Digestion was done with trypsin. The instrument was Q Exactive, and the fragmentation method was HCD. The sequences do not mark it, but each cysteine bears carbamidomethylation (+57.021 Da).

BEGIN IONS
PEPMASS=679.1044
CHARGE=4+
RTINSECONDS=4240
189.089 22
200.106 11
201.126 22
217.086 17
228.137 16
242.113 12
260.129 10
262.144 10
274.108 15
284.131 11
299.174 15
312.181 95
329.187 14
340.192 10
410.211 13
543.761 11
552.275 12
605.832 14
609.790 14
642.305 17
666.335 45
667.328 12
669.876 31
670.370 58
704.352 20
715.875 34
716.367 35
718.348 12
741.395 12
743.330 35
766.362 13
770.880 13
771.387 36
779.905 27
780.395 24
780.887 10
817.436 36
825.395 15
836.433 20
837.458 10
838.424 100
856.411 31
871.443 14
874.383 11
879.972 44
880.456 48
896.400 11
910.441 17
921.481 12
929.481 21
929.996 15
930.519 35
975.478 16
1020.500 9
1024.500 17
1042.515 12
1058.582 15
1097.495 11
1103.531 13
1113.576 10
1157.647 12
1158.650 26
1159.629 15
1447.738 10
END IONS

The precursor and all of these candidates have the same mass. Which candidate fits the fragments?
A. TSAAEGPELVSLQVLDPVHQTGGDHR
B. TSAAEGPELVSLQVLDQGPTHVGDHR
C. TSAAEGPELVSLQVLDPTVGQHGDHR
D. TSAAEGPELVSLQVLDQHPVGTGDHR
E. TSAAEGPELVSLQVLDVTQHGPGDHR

D = TSAAEGPELVSLQVLDQHPVGTGDHR.

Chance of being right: 99%
What each peak is: b2+ = 189.089, internal SL = 201.126, internal QV = 228.137, b3-H2O+ = 242.113, b3+ = 260.129, internal TGD = 274.108, y5-H2O++ = 284.131, y2+ = 312.181, internal SLQ = 329.187, internal PEL = 340.192, y10-NH3++ = 543.761, y10++ = 552.275, y11++ = 609.790, y6+ = 642.305, y12++ = 666.335, y13++ = 715.875, b8+ = 743.330, y14-H2O++ = 770.880, y14-NH3++ = 771.387, y14++ = 779.905, y15++ = 836.433, y8+ = 838.424, b9+ = 856.411, y25+++ = 871.443, y16++ = 879.972, y17++ = 929.481, y9+ = 975.478, b11-H2O+ = 1024.500, b11+ = 1042.515, y10+ = 1103.531